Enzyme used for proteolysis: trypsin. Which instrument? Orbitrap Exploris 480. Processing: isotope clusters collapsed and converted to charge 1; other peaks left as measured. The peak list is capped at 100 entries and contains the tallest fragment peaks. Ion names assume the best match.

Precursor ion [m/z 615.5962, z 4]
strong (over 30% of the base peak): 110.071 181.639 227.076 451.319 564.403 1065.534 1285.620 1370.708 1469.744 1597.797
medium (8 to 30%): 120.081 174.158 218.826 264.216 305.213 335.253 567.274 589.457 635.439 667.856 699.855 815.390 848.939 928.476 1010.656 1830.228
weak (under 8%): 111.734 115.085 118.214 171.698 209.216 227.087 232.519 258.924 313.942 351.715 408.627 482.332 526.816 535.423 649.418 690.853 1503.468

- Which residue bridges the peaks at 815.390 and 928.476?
  The residue mass of leucine or isoleucine (L/I) is 113.084, which matches the gap of 113.086.

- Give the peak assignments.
  * 110.07 = immonium H
* 120.08 = immonium F
* 305.21 = tag ion
* 451.32 = y1
* 564.40 = y2
* 567.27 = b2
* 635.44 = y3
* 690.85 = b9-H2O²⁺
* 699.86 = b9²⁺
* 815.39 = b4
* 848.94 = b13²⁺
* 928.48 = b5
* 1065.53 = b6
* 1285.62 = b8
* 1469.74 = b10
* 1597.80 = b12

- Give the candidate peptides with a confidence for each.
  (+304.21)-M(+15.99)DTFIHYGIAAGVQALK(+304.21) (0.99)

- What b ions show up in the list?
  b2, b4, b5, b6, b8, b9, b10, b12 and b13.

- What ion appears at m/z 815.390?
  The m/z 815.390 peak is b4, meaning the first 4 residues (MDTF), charge 1+.

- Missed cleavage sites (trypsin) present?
  No, none.

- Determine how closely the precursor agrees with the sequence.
  Calc. m/z 615.5958, error +0.7 ppm.